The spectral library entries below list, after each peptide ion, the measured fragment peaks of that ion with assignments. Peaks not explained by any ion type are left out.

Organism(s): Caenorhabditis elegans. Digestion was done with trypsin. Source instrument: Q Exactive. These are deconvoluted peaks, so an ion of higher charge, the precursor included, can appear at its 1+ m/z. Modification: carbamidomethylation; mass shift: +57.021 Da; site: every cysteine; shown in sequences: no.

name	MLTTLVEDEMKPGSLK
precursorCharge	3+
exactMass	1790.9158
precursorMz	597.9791
m/z | intensidade | atribuição
147.112 | 0.18 | y1
185.092 | 0.15 | internal TT-H2O
187.144 | 0.32 | internal LT-CO
201.123 | 0.06 | internal SL
203.102 | 0.06 | internal TT
215.139 | 0.18 | internal LT
217.137 | 1.00 | a2
245.132 | 0.23 | b2
258.144 | 0.04 | internal GSL
298.175 | 0.28 | internal LTT-H2O
316.186 | 0.10 | internal LTT
501.304 | 0.66 | y5
558.276 | 0.04 | y10-H2O²⁺
592.303 | 0.04 | precursor-NH3³⁺
616.807 | 0.04 | y11²⁺
629.396 | 0.07 | y6
673.357 | 0.06 | y12²⁺
889.481 | 0.05 | y8
1004.509 | 0.20 | y9
1133.558 | 0.33 | y10
1547.785 | 0.14 | y14
Confidence in the match: near certain

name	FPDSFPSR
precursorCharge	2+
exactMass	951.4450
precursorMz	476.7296
m/z | intensidade | atribuição
175.119 | 0.32 | y1
213.086 | 0.30 | internal PD
262.150 | 0.05 | y2
359.203 | 0.30 | y3
506.268 | 0.10 | y4
593.305 | 0.52 | y5
708.326 | 0.62 | y6
805.382 | 1.00 | y7
Confidence in the match: near certain